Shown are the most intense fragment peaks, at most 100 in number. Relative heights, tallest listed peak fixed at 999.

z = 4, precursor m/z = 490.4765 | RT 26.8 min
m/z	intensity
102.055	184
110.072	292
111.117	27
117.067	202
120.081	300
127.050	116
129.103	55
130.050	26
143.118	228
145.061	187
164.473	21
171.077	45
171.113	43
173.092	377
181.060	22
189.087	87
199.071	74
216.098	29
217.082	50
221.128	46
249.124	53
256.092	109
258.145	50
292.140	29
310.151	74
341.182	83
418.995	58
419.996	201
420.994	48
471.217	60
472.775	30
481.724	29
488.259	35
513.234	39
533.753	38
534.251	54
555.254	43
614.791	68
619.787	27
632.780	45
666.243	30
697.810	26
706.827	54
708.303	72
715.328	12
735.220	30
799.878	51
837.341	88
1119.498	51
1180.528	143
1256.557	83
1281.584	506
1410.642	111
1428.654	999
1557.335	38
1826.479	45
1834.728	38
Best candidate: GSESGIFTNTKESSSHHPG
ID confidence: very strong
Elemental formula: C81H123N25O32; Theoretical neutral mass: 1957.8766 Da; Explained intensity: 78%; Backbone bonds with an ion: 11 of 18; Taxon: Homo sapiens
Peak annotations: 173.092 y2 +PG | 310.151 y3 +H | 534.251 y5 +SH | 708.303 y7 +SS | 837.341 y8 +E | 533.753 y10^2 +TK | 1180.528 y11 +N | 1281.584 y12 +T | 1428.654 y13 +F | 799.878 y15^2 +GI | 145.061 b2 +GS | 292.140 y3-H2O | 632.780 y12-NH3^2 | 1410.642 y13-H2O | 127.050 b2-H2O | 256.092 b3-H2O | 513.234 b6-H2O | 117.067 a2 | 143.118 internal GI-CO | 171.113 internal GI | 189.087 internal SE-CO | 199.071 internal SE-H2O | 216.098 internal TN | 217.082 internal SE | 221.128 internal FT-CO | 249.124 internal FT | 258.145 internal KE | 102.055 imm E | 110.072 imm H | 120.081 imm F

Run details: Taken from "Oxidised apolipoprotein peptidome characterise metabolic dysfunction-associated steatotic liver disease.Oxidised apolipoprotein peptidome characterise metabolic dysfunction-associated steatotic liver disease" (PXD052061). Sample origin: Homo sapiens. Sample details: material: serum. Prep note: protease digestion skipped. Instrument | Q Exactive.